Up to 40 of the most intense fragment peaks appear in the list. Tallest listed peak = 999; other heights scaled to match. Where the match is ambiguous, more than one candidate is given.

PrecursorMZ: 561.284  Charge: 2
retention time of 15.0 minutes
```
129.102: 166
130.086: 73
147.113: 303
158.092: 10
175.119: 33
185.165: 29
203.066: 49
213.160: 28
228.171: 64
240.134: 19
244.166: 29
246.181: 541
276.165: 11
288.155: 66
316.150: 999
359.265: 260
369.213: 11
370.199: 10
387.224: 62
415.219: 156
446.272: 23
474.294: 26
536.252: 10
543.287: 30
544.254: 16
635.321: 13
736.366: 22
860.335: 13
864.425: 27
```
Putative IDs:
1) EKQTVMETR (probable, 90%)
Mods: none
Intensity explained: 5%
Precursor neutral mass: 1120.553 Da
Fragment ions: 175.119: y1, 864.425: y7, 736.366: y6, 240.134: b2-18, 635.321: y5, 276.165: y2, 536.252: y4, 158.092: y1-17

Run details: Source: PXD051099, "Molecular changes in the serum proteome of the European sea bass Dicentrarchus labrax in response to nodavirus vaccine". Source organism: Dicentrarchus labrax. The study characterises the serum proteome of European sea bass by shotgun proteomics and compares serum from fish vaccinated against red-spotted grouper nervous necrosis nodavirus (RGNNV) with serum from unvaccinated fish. Recorded for this sample: material: blood serum. Peptides were generated by digestion with trypsin. Spectrometer: Orbitrap Exploris 480.